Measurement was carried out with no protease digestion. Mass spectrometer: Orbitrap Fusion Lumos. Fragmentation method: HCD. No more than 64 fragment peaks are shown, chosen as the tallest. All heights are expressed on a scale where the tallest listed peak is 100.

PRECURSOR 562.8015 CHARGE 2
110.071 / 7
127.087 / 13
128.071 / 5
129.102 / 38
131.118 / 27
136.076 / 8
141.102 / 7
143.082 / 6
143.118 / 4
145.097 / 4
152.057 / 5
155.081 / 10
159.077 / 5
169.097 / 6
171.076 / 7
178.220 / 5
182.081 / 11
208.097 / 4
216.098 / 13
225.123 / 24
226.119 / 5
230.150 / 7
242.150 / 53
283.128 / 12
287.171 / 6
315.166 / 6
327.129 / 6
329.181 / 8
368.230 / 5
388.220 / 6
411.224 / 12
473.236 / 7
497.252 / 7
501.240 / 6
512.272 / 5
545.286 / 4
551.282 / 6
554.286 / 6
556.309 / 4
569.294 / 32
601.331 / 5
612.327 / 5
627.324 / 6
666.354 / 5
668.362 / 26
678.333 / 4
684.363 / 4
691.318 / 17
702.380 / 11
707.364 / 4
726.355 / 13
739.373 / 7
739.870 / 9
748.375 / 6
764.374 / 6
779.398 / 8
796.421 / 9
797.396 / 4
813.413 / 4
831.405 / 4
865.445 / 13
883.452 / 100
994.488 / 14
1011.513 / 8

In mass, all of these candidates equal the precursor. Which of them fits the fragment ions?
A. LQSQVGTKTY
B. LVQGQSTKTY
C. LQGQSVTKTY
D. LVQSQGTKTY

A (LQSQVGTKTY). Counting the matched b and y ions gives 12 for A, 5 for B, 7 for C and 7 for D.

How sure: 0.99
Identified fragments: [(182.081, "y1 +Y"), (283.128, "y2 +T"), (411.224, "y3 +K"), (512.272, "y4 +T"), (569.294, "y5 +G"), (668.362, "y6 +V"), (796.421, "y7 +Q"), (883.452, "y8 +S"), (1011.513, "y9 +Q"), (242.150, "b2 +LQ"), (329.181, "b3 +S"), (556.309, "b5 +QV"), (551.282, "y5-H2O"), (779.398, "y7-NH3"), (865.445, "y8-H2O"), (994.488, "y9-NH3"), (497.252, "y9-H2O^2+"), (225.123, "b2-NH3"), (554.286, "precursor-NH3^2+"), (159.077, "int(GT)"), (216.098, "int(QS)"), (230.150, "int(TK)"), (287.171, "int(GTK)"), (315.166, "int(SQV)"), (388.220, "int(GTKT)"), (136.076, "Imm-Y")]